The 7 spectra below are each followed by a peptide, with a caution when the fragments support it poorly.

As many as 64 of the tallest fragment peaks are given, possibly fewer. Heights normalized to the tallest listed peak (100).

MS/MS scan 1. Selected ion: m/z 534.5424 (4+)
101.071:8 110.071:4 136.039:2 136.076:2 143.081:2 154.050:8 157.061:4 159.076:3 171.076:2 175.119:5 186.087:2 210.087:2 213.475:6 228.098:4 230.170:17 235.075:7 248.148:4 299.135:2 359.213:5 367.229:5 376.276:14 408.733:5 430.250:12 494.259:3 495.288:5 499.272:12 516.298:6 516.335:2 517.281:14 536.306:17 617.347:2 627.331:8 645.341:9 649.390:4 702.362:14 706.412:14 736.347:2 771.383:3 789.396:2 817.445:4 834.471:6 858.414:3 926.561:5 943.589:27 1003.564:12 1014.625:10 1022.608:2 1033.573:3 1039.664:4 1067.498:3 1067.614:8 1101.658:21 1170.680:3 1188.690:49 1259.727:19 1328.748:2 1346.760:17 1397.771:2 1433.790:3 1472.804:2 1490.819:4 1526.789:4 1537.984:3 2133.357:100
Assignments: y(1)+ 376.276, y(4)+ 1022.608, y(9)+ 1526.789, b(1)+ 367.229, b(2)+ 495.288, b(2)++ 248.148, immonium Q 101.071, immonium H 110.071, whole tag 230.170
Candidates:
  [TMT6plex]-HQISSSNEC[Carbamidomethyl]K[TMT6plex]EK[TMT6plex] at M+1, toss-up

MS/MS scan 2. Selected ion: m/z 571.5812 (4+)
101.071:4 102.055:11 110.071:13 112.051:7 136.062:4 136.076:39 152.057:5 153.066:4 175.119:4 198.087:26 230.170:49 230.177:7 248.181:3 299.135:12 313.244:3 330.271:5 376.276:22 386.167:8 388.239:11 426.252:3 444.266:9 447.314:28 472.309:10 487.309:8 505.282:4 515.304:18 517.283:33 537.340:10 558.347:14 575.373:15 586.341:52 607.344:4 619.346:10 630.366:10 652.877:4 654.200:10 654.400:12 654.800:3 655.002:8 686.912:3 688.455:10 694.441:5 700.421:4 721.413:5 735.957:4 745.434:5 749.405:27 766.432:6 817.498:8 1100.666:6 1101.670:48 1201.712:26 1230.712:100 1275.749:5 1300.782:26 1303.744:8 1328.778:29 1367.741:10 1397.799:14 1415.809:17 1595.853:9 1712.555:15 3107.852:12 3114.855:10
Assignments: y(1)+ 376.276, y(2)+ 447.314, y(3)+ 575.373, y(4)+ 688.455, y(5)+ 817.498, y(8)++ 694.441, b(2)+ 444.266, b(3)+ 515.304, b(4)+ 586.341, b(5)+ 749.405, b(8)+ 1367.741, b(10)+ 1595.853, y(3)-NH3+ 558.347, b(2)-H2O+ 426.252, b(8)-CH4SO+ 1303.744, a(3)+ 487.309, a(5)+ 721.413, internal-M[Oxidation]NK[TMT6plex] 619.346, internal-NK[TMT6plex]VE 700.421, immonium Q 101.071, immonium E 102.055, immonium Y 136.076, whole tag 230.170
Candidates:
  [TMT6plex]-VDAAYM[Oxidation]NK[TMT6plex]VELQAK[TMT6plex], near certain

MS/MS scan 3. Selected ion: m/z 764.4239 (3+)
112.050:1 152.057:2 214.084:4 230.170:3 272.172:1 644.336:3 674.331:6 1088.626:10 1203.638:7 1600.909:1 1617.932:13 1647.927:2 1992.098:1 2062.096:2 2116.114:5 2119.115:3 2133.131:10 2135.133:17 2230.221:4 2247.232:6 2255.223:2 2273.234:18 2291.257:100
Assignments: y(2)+ 272.172, y(6)+ 644.336, y(11)+ 1617.932, b(4)+ 674.331, b(7)+ 1203.638, b(9)+ 1647.927, y(11)-NH3+ 1600.909, precursor+ 2291.257, whole tag 230.170
Candidates:
  [TMT6plex]-SNQN[Deamidated]GK[TMT6plex]DSK[TMT6plex]PSSTPR, very likely

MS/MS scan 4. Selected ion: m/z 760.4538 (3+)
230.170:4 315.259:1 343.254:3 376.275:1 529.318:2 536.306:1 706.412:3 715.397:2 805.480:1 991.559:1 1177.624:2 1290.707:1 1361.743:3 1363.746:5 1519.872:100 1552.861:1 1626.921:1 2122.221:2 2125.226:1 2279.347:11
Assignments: y(1)+ 376.275, b(1)+ 343.254, a(1)+ 315.259, whole tag 230.170
Candidates:
  [TMT6plex]-LALSIPAEK[TMT6plex]FENMK[TMT6plex] at M+1, toss-up

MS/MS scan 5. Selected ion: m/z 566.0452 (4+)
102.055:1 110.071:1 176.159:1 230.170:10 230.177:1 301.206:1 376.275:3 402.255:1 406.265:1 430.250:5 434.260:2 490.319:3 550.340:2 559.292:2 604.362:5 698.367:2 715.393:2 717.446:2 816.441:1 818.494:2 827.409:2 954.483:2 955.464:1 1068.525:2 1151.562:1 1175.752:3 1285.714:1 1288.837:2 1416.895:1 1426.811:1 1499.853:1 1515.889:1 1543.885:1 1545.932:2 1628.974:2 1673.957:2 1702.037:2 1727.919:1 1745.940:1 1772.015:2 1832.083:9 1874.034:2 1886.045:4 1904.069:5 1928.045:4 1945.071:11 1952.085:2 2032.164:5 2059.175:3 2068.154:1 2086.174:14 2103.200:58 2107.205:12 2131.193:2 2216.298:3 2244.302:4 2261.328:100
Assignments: y(1)+ 376.275, y(3)+ 550.340, b(8)+ 954.483, b(9)+ 1068.525, b(10)-H2O+ 1151.562, immonium H 110.071, whole tag 230.170
Candidates:
  [TMT6plex]-DSGIHSGANTC[Carbamidomethyl]VPSVSSK[TMT6plex], toss-up

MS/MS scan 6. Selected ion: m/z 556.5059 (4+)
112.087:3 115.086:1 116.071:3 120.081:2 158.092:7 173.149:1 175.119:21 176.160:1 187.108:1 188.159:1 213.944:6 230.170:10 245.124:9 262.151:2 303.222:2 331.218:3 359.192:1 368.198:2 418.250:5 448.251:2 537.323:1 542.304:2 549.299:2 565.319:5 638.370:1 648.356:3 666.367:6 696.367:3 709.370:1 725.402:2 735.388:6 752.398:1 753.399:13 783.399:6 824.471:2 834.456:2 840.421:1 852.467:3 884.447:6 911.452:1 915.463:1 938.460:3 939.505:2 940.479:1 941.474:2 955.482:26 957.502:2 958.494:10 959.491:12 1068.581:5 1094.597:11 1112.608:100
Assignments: none made
Candidates: unknown

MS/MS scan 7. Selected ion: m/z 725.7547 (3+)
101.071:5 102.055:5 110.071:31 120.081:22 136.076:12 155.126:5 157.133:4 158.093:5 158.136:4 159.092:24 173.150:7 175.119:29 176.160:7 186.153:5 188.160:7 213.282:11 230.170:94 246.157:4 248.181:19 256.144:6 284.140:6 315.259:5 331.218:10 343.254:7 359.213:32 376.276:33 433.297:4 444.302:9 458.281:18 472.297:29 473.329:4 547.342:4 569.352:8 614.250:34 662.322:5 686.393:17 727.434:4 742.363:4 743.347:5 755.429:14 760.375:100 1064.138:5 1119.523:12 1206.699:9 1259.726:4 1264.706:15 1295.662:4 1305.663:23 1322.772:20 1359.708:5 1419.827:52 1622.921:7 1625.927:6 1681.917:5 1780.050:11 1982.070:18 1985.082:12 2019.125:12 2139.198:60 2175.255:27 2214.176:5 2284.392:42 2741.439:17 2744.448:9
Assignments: y(1)+ 376.276, y(2)++ 246.157, y(7)+ 1322.772, y(8)+ 1419.827, b(1)+ 359.213, b(2)+ 472.297, b(3)+ 569.352, b(4)+ 755.429, a(1)+ 331.218, a(2)+ 444.302, a(4)+ 727.434, immonium E 102.055, immonium F 120.081, immonium W 159.092, whole tag 230.170
Candidates:
  [TMT6plex]-ELPWPPTFEK[TMT6plex]DK[TMT6plex] at M+1, near certain

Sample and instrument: The sample material stems from Homo sapiens. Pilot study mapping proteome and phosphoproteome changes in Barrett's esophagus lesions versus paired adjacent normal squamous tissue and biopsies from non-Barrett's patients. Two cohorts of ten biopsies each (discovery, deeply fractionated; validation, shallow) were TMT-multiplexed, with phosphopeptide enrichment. The digestion used trypsin. MS instrument: Q Exactive HF-X. The peak lists were processed by MaxQuant, which moves fragments of known charge to their 1+ m/z.